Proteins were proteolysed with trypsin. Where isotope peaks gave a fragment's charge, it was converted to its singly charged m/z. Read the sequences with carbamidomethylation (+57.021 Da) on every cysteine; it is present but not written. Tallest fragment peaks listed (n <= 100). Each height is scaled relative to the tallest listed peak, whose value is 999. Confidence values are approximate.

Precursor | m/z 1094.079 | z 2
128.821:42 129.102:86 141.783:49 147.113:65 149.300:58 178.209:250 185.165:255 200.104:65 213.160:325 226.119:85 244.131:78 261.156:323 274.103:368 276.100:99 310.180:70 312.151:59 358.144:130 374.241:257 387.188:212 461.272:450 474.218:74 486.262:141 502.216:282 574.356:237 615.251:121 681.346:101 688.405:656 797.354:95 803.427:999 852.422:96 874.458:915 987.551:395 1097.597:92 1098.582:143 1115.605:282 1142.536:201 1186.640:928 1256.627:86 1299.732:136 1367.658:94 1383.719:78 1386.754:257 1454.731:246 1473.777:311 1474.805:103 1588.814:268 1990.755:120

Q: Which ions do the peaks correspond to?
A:
803.43,y7
1186.64,y11
874.46,y8
688.41,y6
461.27,y4
987.55,y9
274.10,internal TGD
213.16,b2
261.16,y2
1473.78,y14
1115.61,y10
1588.81,y15
374.24,y3
1386.75,y13
185.17,a2
574.36,y5
387.19,internal LTGD
1098.58,y10-NH3
486.26,b5
1299.73,y12
1097.60,y10-H2O
129.10,y1-H2O
244.13,y2-NH3
147.11,y1
200.10,internal AQ

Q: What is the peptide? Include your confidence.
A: VLTGDLDSSLAQLAN(deam)NLSINK (90%) / VLTGDLDSSLAQLANN(deam)LSINK (10%)

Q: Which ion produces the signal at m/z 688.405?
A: The m/z 688.405 peak is y6, meaning the last 6 residues (NLSINK), charge 1+.

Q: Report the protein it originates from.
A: Phosphatidylinositol-binding clathrin assembly protein LAP isoform X1 (LOC113499322, A0A7E5W4X5, Trichoplusia ni), residues 516 to 536.